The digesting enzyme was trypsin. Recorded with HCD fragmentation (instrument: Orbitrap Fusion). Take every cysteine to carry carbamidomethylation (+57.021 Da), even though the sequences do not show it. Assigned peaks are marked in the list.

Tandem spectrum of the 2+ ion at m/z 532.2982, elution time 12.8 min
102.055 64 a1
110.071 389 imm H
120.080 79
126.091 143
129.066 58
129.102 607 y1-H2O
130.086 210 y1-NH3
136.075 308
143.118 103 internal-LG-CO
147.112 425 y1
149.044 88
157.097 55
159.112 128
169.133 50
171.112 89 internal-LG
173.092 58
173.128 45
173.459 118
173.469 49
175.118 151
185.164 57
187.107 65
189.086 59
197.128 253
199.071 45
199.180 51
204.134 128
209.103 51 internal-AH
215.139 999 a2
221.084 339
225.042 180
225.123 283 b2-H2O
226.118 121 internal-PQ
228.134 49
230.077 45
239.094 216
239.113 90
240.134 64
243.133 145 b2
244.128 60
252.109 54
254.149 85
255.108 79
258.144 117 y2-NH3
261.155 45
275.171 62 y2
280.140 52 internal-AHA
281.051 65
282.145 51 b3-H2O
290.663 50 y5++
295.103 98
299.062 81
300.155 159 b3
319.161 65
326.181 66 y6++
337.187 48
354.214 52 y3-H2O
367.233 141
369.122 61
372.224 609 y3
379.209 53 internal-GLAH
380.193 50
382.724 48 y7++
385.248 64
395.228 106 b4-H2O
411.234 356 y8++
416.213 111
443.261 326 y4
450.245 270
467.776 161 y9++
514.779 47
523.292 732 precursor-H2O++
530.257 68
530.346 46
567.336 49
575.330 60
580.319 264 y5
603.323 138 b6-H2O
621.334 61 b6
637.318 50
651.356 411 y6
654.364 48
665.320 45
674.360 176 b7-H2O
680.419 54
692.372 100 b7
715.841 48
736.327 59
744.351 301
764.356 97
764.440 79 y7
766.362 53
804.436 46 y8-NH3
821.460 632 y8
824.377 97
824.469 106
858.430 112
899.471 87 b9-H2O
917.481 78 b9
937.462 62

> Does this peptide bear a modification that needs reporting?
Negative.

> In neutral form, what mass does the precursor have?
It is 1062.582 Da, since (m/z − 1.00728) × 2 gives that value.

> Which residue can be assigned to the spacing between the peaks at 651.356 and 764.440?
Observed difference: 113.084. Matching residue: leucine or isoleucine (L/I). Residue mass: 113.084.

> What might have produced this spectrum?
ELGLAHAPQK
Estimated probability: 99%
Other candidates: nothing close

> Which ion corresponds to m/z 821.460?
It is y8 at m/z 821.460: the last 8 residues (GLAHAPQK), charge 1+.